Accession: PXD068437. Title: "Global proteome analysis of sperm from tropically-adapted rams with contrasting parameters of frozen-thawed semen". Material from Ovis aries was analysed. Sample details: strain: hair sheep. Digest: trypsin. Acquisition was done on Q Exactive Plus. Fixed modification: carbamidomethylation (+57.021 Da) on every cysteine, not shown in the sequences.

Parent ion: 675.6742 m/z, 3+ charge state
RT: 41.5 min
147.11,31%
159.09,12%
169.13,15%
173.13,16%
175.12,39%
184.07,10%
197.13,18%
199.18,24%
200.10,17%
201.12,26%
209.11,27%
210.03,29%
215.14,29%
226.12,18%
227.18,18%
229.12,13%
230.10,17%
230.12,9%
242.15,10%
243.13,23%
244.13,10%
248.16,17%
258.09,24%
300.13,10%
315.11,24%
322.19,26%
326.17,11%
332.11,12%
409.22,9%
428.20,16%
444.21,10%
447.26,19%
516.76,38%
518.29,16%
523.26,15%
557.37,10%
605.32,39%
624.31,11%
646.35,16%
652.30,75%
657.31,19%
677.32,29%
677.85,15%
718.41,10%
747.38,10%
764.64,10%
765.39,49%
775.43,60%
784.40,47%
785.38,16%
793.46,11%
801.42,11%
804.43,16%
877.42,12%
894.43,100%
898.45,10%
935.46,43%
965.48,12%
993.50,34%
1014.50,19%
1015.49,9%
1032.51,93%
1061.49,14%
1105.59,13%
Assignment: AHLSNELEVPCGLSAAQTK
How sure: confident, 99%
Mods: only the fixed ones | Precursor error: +0.5 ppm | Bonds covered: 16 of 18 | Neutral mass: 2024.001 Da
Identified fragments:
b8: 894.43
y10: 1032.51
b6: 652.30
y8: 775.43
b7: 765.39
y9: 935.46
y6: 605.32
y10++: 516.76
b9: 993.50
y1: 147.11
int. EL-CO: 215.14
b2: 209.11
b3: 322.19
int. LS: 201.12
int. PCG: 315.11
int. PC: 258.09
int. EL: 243.13
y10-H2O: 1014.50
y4: 447.26
int. VP: 197.13
int. AQ: 200.10
y2: 248.16
int. PC-CO: 230.10
int. LS-CO: 173.13
int. PCGL: 428.20
y5: 518.29
b5: 523.26
int. VP-CO: 169.13
int. EV: 229.12
a6: 624.31
int. EVP: 326.17
y7: 718.41
b7-H2O: 747.38
int. LSNE: 444.21
y10-NH3: 1015.49
int. QT: 230.12
b4: 409.22